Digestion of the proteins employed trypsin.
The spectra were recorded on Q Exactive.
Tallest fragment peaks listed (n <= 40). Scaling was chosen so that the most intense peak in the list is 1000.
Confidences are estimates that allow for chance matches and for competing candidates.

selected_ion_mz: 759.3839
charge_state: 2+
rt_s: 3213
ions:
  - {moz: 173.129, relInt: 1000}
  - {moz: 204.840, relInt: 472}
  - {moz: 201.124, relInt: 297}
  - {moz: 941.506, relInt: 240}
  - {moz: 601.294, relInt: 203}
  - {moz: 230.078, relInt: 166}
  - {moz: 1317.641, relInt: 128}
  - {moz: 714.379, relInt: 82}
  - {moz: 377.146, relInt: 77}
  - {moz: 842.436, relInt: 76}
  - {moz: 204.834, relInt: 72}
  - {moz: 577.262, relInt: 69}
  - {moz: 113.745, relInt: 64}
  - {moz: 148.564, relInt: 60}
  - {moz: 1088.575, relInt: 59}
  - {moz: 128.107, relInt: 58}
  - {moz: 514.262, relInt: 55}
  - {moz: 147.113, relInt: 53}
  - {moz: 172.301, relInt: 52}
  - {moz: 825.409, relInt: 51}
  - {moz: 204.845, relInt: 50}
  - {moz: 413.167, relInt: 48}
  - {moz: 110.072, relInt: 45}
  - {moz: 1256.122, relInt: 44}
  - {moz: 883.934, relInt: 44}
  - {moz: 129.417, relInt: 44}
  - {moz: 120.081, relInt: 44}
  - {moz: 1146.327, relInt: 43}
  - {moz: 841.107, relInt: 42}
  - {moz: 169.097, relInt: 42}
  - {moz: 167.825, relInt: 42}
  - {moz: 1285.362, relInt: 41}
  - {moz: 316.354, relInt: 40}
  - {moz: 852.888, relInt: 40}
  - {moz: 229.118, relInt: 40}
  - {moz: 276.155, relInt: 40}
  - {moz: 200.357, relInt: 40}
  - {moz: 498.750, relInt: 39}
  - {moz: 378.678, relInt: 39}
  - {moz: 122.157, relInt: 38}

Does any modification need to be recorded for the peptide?
No modifications to list.

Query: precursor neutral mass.
1516.753 Da [(m/z − 1.00728) × 2].

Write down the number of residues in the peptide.
Length: 13 residues.

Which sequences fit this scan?
TVDNFVQLSTHEK, 99%

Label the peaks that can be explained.
imm H = 110.07, imm F = 120.08, y1 = 147.11, a2 = 173.13, b2 = 201.12, internal DN = 230.08, y2 = 276.16, internal DNF = 377.15, b4-NH3 = 413.17, y4 = 514.26, b5 = 577.26, y5 = 601.29, y6 = 714.38, y7-NH3 = 825.41, y7 = 842.44, y8 = 941.51, y9 = 1088.58, y11 = 1317.64

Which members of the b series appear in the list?
b2 and b5.

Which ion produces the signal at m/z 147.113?
m/z: 147.113 | Ion: y1 | Description: the last residue (K), charge 1+

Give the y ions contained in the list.
y1, y2, y4, y5, y6, y7, y8, y9 and y11.

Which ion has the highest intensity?
m/z 173.129 is assigned as a2, that is, the first 2 residues (TV), charge 1+, minus CO.